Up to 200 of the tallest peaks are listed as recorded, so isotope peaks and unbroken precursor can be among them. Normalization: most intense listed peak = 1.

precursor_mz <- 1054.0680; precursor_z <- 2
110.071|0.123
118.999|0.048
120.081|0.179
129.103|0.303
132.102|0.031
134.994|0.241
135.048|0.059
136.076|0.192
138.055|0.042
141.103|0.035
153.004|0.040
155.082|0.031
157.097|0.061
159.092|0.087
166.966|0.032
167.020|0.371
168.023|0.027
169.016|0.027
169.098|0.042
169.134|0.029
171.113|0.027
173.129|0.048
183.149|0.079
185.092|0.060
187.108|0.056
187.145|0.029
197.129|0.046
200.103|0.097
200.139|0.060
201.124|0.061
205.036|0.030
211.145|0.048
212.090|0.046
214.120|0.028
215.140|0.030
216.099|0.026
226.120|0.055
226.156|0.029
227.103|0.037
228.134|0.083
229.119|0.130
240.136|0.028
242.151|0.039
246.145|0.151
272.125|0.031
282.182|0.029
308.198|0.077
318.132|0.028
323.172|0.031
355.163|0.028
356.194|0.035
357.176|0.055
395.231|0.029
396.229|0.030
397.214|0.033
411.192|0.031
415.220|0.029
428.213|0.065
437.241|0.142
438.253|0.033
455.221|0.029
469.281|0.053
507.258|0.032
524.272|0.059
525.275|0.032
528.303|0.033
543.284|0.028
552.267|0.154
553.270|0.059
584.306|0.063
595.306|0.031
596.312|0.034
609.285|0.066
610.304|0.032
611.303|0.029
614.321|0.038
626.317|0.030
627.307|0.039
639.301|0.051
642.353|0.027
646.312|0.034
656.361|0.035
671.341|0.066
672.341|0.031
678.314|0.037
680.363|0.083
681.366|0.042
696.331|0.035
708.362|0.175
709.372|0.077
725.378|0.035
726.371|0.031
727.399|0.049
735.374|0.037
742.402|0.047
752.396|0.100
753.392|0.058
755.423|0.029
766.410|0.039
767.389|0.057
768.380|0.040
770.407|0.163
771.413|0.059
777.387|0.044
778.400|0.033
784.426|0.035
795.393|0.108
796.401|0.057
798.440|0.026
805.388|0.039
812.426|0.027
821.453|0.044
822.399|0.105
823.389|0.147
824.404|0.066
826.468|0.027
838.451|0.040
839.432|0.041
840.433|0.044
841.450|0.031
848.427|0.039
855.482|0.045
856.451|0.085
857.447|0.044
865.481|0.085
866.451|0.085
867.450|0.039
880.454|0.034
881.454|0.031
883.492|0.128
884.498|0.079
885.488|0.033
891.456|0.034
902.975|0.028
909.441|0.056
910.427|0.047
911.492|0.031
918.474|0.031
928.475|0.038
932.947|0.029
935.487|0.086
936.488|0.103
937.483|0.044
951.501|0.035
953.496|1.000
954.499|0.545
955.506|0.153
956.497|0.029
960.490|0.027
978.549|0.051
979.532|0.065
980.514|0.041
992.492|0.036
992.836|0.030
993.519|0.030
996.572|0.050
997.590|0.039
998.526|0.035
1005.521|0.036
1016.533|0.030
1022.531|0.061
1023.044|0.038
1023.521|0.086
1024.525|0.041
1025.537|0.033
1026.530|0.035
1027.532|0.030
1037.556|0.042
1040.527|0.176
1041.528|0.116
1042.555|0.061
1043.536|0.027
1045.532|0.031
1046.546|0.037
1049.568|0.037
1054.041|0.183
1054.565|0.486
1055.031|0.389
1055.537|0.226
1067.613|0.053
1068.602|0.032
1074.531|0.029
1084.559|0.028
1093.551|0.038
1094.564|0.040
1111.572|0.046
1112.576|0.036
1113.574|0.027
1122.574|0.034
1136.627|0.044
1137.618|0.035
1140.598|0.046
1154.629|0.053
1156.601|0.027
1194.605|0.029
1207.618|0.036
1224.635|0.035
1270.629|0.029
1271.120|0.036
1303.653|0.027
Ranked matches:
1) GVAQLDSVIIASPPIEDGVNL (99%)
PTMs: none | Chemical formula: C93H155N23O32 | Calculated monoisotopic mass: 2106.1208 Da | Mass error: +0.3 ppm | Backbone bonds with an ion: 15 of 20 | Species: Homo sapiens | Measured neutral mass: 2106.121 Da | Order taken from the database: G1-V2, P14-I15, E16-V19
Ions assigned:
ion	m/z
a_2+	129.10
y_1+	132.10
b_2+	157.10
int SV-H2O	169.10
int VA	171.11
int PI-CO	183.15
int SP	185.09
int SV	187.11
int AQ	200.10
a_3+	200.14
int PI	211.15
int VN	214.12
b_3+	228.13
y_2-NH3+	229.12
int QL	242.15
y_2+	246.15
int DGV	272.13
int PPI	308.20
b_4+	356.19
int QLD	357.18
int SPPI	395.23
int LDSV	415.22
int AQLD	428.21
int PPIE	437.24
b_5+	469.28
int PPIED	552.27
int PPIED iso1	553.27
b_6+	584.31
int PIEDGV	611.30
y_6+	646.31
b_7+	671.34
b_7+ iso1	672.34
b_8-H2O+	752.40
b_8+	770.41
b_8+ iso1	771.41
y_8+	856.45
y_8+ iso1	857.45
b_9-H2O+	865.48
b_9+	883.49
b_9+ iso1	884.50
y_9-H2O+	935.49
y_9-H2O+ iso1	936.49
y_9-H2O+ iso2	937.48
y_9+	953.50
y_9+ iso1	954.50
y_9+ iso2	955.51
b_10+	996.57
y_10-H2O+	1022.53
y_10+	1040.53
y_10+ iso1	1041.53
b_11+	1067.61
y_11-H2O+	1093.55
y_11-H2O+ iso1	1094.56
y_11+	1111.57
y_11+ iso1	1112.58
y_11+ iso2	1113.57
b_12-H2O+	1136.63
y_12-NH3+	1207.62
y_12+	1224.64

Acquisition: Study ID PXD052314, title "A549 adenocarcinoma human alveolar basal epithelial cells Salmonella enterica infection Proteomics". The study's record names Escherichia coli and Homo sapiens. Data were acquired on peptides that had not been treated with a protease. For these measurements the instrument was Orbitrap Exploris 480 and fragmentation was done by HCD.